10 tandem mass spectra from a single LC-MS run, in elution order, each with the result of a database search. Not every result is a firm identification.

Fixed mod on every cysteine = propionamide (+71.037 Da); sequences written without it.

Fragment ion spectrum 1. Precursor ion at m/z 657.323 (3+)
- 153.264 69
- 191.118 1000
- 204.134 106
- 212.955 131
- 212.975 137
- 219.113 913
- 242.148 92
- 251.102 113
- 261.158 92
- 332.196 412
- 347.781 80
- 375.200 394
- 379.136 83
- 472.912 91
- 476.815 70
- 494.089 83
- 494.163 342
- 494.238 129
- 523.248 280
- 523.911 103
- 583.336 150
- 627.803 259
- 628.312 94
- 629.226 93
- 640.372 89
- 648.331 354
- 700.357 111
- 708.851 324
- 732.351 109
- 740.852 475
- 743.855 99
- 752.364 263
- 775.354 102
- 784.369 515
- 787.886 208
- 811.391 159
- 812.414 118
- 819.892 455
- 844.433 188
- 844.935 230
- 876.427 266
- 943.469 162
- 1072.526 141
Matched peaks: 204.134 y2+ +GK; 375.200 y4+ +GN; 700.357 y7+ +PIN[+0.9840]; 627.803 y11++; 740.852 y13++ +PE; 784.369 y14++ +S; 819.892 y15++ +A; 876.427 y16++ +L; 219.113 b2+ +AF; 332.196 b3+ +L; 708.851 y13-CH4SO++; 752.364 y14-CH4SO++; 775.354 y14-H2O++; 787.886 y15-CH4SO++; 844.433 y16-CH4SO++; 732.351 b13-NH3++; 191.118 a2+; 261.158 int. FL; 844.935 y16-CH4SO++ isotope
Peptide: AFLASPEHM[+15.9949]NRPIN[+0.9840]GNGK - fairly confident, 85%; something unlisted - doubtful, 15%

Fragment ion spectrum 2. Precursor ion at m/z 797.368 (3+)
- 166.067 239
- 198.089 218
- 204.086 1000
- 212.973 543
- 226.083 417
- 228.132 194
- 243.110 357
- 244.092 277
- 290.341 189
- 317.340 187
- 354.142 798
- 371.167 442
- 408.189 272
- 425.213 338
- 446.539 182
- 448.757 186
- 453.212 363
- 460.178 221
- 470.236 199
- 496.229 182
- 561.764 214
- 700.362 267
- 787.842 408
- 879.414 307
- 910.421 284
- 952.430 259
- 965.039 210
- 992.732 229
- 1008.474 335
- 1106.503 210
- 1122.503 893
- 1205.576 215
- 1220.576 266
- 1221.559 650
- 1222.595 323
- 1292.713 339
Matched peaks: none made
Peptide: unassigned

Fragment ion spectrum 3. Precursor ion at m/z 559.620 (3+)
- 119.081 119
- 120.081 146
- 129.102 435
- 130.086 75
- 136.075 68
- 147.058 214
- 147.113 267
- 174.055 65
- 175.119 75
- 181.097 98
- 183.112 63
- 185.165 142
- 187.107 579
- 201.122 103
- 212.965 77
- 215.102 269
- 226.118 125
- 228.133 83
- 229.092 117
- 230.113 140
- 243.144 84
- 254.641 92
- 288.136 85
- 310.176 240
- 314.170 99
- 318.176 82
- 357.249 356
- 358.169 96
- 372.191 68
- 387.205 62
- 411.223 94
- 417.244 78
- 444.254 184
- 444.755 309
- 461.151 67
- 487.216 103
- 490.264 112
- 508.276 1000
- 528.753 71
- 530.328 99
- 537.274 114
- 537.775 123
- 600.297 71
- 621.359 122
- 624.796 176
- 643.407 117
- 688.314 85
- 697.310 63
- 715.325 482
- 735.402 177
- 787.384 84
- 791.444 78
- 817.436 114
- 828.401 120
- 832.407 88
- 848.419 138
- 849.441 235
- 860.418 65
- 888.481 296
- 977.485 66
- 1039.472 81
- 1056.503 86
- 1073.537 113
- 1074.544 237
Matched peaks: 147.113 y1+ +K; 310.176 y2+ +Y; 411.223 y3+ +T; 508.276 y4+ +P; 254.641 y4++; 621.359 y5+ +I; 735.402 y6+ +N; 849.441 y7+ +N; 243.144 b2+ +NK; 372.191 b3+ +Q[+0.9840]; 487.216 b4+ +D; 600.297 b5+ +L; 715.325 b6+ +D; 358.169 b6++; 828.401 b7+ +I; 1056.503 b9+ +NN; 528.753 b9++; 129.102 y1-H2O+; 130.086 y1-NH3+; 490.264 y4-H2O+; 832.407 y7-NH3+; 226.118 b2-NH3+; 697.310 b6-H2O+; 1039.472 b9-NH3+; 228.133 int. IN; 229.092 int. NN; 136.075 immonium Y
Peptide: NKQ[+0.9840]DLDINNIPTYK - fairly confident, 90%; N[+0.9840]KQDLDINNIPTYK - doubtful, 10%
These differ only in where the modification sits.

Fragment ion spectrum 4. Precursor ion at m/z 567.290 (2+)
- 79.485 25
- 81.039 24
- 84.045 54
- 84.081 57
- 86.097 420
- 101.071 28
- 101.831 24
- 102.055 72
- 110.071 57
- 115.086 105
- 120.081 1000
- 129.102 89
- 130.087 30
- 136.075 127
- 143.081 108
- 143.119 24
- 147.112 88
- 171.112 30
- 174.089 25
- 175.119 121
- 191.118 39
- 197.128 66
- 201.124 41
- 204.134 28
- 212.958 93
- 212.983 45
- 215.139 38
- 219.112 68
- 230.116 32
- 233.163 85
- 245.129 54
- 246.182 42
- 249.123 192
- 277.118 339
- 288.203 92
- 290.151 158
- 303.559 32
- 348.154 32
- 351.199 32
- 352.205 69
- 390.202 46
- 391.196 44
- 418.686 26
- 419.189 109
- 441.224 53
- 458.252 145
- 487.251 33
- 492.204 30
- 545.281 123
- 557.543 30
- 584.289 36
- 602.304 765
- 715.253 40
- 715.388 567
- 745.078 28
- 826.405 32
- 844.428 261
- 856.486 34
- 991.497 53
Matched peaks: 175.119 y1+ +R; 458.252 y3+ +PW; 545.281 y4+ +S; 602.304 y5+ +G; 715.388 y6+ +L; 844.428 y7+ +Q[+0.9840]; 991.497 y8+ +F; 143.081 b2+ +AA; 290.151 b3+ +F; 419.189 b4+ +Q[+0.9840]; 441.224 y3-NH3+; 584.289 y5-H2O+; 487.251 y8-H2O++; 115.086 a2+; 391.196 a4+; 143.119 int. LG-CO; 171.112 int. LG; 191.118 int. AF-CO; 219.112 int. AF; 249.123 int. FQ[+0.9840]-CO; 277.118 int. FQ[+0.9840]; 348.154 int. AFQ[+0.9840]; 390.202 int. FQ[+0.9840]L; 86.097 immonium L/I; 120.081 immonium F
Peptide: AAFQ[+0.9840]LGSPWR - confident, 99%

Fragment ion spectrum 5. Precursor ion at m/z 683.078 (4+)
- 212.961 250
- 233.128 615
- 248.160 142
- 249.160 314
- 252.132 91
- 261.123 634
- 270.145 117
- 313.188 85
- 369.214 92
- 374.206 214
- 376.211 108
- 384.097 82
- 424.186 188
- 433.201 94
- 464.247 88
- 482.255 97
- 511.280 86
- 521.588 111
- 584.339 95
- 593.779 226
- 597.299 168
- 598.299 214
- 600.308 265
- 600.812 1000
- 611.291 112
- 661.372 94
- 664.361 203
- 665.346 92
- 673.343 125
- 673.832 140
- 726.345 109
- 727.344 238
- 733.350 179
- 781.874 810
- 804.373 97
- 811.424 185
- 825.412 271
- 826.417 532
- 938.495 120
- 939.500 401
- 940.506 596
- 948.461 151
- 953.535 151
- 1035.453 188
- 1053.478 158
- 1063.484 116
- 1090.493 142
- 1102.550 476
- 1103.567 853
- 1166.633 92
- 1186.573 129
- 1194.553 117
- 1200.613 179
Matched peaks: 611.291 y5+; 811.424 y7+ +SI; 948.461 y8+ +H; 1063.484 y9+ +D; 1194.553 y10+ +M; 733.350 y13++ +TAV; 781.874 y14++ +P; 521.588 y14+++; 433.201 b7++; 1053.478 b9+ +ST; 424.186 b7-H2O++; 1035.453 b9-H2O+; 1102.550 b10-CH4SO+; 673.832 b12-H2O++; 252.132 int. PTA-H2O; 270.145 int. PTA; 369.214 int. PTAV
Peptide: KNPM[+15.9949]TNYSTIPTAVMDHSISAFMR via the M+1 peak - fairly confident, 85%; something unlisted - doubtful, 15%

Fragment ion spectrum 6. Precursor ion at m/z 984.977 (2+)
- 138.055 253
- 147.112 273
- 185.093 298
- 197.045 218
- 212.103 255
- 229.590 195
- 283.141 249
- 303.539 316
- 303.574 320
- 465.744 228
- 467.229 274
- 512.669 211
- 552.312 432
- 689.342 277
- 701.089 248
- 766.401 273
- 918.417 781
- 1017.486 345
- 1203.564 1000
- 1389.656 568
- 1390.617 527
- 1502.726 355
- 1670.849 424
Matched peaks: none made
Peptide: no reliable match

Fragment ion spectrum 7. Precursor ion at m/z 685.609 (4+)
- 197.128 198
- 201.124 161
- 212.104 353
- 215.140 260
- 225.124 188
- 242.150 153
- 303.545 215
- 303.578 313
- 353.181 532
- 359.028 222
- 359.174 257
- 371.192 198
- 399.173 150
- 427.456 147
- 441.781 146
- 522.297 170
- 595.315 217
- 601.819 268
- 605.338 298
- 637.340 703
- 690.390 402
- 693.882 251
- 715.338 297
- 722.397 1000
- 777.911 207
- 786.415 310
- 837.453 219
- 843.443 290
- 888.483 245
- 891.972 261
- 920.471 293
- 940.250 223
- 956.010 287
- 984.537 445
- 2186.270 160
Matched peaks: 601.819 y10++; 637.340 y11++ +A; 693.882 y12++ +I; 722.397 y13++ +G; 786.415 y14++ +Q; 843.443 y15++ +N; 891.972 y16++ +P; 920.471 y17++ +G; 956.010 y18++ +A; 371.192 b3+ +EIQ; 715.338 b6+ +VCA; 605.338 y11-CH4SO++; 690.390 y13-CH4SO++; 777.911 y14-NH3++; 888.483 y17-CH4SO++; 225.124 b2-H2O+; 353.181 b3-H2O+; 215.140 a2+; 212.104 int. PN; 242.150 int. IQ; 359.174 int. CAL
Peptide: EIQVCALAGPNQGIAEILM[+15.9949]NRPSAR via the M+1 peak - fairly confident, 85%; something unlisted - doubtful, 15%

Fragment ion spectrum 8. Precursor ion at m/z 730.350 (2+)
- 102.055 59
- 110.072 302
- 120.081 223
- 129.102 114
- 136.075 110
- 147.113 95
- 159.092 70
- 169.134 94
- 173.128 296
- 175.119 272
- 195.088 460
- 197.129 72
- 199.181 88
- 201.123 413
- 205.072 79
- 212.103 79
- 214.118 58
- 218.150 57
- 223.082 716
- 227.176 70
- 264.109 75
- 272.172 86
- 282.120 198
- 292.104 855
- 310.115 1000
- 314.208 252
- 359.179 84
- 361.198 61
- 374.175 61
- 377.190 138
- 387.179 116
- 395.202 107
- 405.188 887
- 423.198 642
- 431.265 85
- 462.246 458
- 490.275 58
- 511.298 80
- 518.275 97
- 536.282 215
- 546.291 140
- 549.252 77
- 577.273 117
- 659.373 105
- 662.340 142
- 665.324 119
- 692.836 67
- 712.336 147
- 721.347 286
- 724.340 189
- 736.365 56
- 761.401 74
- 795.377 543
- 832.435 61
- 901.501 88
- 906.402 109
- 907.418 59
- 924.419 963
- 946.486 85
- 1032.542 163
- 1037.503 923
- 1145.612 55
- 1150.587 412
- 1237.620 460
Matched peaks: 175.119 y1+ +R; 361.198 y2+ +W; 462.246 y3+ +T; 577.273 y4+ +D; 724.340 y5+ +F; 795.377 y6+ +A; 924.419 y7+ +E; 1037.503 y8+ +I; 1150.587 y9+ +L; 1237.620 y10+ +S; 223.082 b2+ +[+27.9949]-GH; 310.115 b3+ +S; 423.198 b4+ +L; 536.282 b5+ +I; 665.324 b6+ +E; 736.365 b7+ +A; 906.402 y7-H2O+; 205.072 b2-H2O+; 292.104 b3-H2O+; 405.188 b4-H2O+; 518.275 b5-H2O+; 195.088 a2+; 282.120 a3+; 395.202 a4+; 721.347 precursor-H2O++; 173.128 int. SL-CO; 199.181 int. LI-CO; 201.123 int. SL; 227.176 int. LI; 314.208 int. SLI; 102.055 immonium E; 110.072 immonium H; 120.081 immonium F; 159.092 immonium W
Peptide: [+27.9949]-GHSLIEAFDTWR - fairly confident, 90%

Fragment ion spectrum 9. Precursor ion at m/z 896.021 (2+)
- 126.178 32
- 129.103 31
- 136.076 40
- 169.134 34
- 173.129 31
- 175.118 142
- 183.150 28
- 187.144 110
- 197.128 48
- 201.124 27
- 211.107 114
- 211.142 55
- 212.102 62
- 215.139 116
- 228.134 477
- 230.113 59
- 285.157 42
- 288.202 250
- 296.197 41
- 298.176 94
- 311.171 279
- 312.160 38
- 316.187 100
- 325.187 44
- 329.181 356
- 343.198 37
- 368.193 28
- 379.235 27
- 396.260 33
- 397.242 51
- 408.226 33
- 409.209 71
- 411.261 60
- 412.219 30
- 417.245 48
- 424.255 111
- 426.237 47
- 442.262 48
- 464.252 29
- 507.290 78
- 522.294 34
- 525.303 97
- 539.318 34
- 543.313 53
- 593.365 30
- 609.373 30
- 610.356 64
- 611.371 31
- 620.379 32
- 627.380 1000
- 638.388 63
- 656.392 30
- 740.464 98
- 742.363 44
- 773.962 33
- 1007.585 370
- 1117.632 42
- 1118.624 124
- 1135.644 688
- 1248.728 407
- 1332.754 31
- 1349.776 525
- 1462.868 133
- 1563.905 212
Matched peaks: 175.118 y1+ +R; 288.202 y2+ +I; 417.245 y3+ +E; 627.380 y5+ +PL; 740.464 y6+ +I; 1007.585 y9+ +D[-18.0106]GL; 1135.644 y10+ +Q; 1248.728 y11+ +L; 1349.776 y12+ +T; 1462.868 y13+ +L; 1563.905 y14+ +T; 228.134 b2+ +VQ; 329.181 b3+ +T; 442.262 b4+ +L; 543.313 b5+ +T; 656.392 b6+ +L; 609.373 y5-H2O+; 610.356 y5-NH3+; 1117.632 y10-H2O+; 1118.624 y10-NH3+; 1332.754 y12-NH3+; 211.107 b2-NH3+; 311.171 b3-H2O+; 424.255 b4-H2O+; 525.303 b5-H2O+; 638.388 b6-H2O+; 183.150 int. IP-CO; 187.144 int. TL-CO; 197.128 int. TL-H2O; 211.142 int. IP; 212.102 int. QT-H2O; 215.139 int. TL; 230.113 int. QT; 298.176 int. TLT-H2O; 316.187 int. TLT; 325.187 int. QTL-H2O; 343.198 int. QTL
Peptide: VQTLTLQD[-18.0106]GLIPLEIR - fairly confident, 85%; something unlisted - doubtful, 15%

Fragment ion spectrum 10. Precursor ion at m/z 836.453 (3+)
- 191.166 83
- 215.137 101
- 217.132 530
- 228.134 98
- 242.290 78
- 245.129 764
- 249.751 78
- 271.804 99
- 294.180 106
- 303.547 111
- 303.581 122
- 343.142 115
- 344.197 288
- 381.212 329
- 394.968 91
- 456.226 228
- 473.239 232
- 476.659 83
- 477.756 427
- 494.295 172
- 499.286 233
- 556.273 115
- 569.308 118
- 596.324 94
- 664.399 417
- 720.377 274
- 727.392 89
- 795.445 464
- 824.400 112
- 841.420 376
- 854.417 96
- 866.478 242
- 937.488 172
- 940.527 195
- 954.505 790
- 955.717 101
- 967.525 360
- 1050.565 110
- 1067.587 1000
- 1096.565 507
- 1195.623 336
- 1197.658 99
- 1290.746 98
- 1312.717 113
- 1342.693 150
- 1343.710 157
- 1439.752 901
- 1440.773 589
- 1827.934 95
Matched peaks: 294.180 y2+ +FK; 381.212 y3+ +S; 494.295 y4+ +L; 664.399 y6+ +GL; 795.445 y7+ +M; 866.478 y8+ +A; 967.525 y9+ +T; 1096.565 y10+ +E; 1195.623 y11+ +V; 1342.693 y12+ +F; 1439.752 y13+ +P; 720.377 y13++; 499.286 b4+; 841.420 b7+ +PMN; 954.505 b8+ +L; 477.756 b8++; 1067.587 b9+ +I; 824.400 b7-NH3+; 1050.565 b9-NH3+; 217.132 int. PF-CO; 228.134 int. NL; 245.129 int. PF; 343.142 int. PMN; 344.197 int. PFV; 456.226 int. PMNL; 473.239 int. PFVE; 569.308 int. PMNLI
Peptide: KLEQPMNLIPFVETAMGLLSFK via the M+1 peak - confident, 99%

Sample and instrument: The specimen is from Bos taurus. Conditions of this sample: strain: German Holstein; material: kidney cortex and medulla; medium: total mixed ration, 15% crude protein. The sample was digested using trypsin. These spectra were measured on Q Exactive HF.